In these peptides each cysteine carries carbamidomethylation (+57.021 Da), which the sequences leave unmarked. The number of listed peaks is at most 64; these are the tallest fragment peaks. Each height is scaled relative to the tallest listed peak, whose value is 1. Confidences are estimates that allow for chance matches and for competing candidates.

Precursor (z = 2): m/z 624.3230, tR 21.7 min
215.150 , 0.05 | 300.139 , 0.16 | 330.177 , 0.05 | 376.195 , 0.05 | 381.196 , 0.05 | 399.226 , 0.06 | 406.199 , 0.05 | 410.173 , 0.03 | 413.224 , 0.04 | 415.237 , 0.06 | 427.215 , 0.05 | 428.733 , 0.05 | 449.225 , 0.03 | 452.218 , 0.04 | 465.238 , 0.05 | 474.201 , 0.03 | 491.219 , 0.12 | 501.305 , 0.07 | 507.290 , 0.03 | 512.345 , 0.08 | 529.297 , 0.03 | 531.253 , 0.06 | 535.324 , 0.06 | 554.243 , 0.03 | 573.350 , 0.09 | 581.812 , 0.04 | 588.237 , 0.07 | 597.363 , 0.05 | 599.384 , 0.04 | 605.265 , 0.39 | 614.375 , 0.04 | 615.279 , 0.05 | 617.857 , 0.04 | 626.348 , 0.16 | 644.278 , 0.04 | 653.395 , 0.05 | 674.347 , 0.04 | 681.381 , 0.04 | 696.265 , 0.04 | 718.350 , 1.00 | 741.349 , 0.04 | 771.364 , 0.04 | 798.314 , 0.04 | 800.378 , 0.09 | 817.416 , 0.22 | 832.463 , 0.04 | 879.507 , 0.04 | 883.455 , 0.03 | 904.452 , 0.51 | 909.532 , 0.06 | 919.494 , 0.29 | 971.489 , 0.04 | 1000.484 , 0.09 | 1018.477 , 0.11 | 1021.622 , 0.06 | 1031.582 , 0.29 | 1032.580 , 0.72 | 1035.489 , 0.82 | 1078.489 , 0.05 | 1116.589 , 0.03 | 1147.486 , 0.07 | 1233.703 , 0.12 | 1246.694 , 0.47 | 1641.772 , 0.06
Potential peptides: {"VLMSVLNDNSR": "99%"}
Formula: C51H90N16O18S
Intensity explained: 41%
Bond coverage: 7 of 10
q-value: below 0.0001
Order taken from the database: V1-L2, N9-R11
Peak annotations: 376.195 is y3 | 413.224 is b4-H2O | 474.201 is y4-NH3 | 491.219 is y4 | 588.237 is y5-NH3 | 605.265 is y5 | 718.350 is y6 | 817.416 is y7 | 904.452 is y8 | 1035.489 is y9

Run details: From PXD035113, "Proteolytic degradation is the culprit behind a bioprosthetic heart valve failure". Species of origin: Homo sapiens. Peptides were produced with trypsin as the protease. Acquisition instrument: maXis.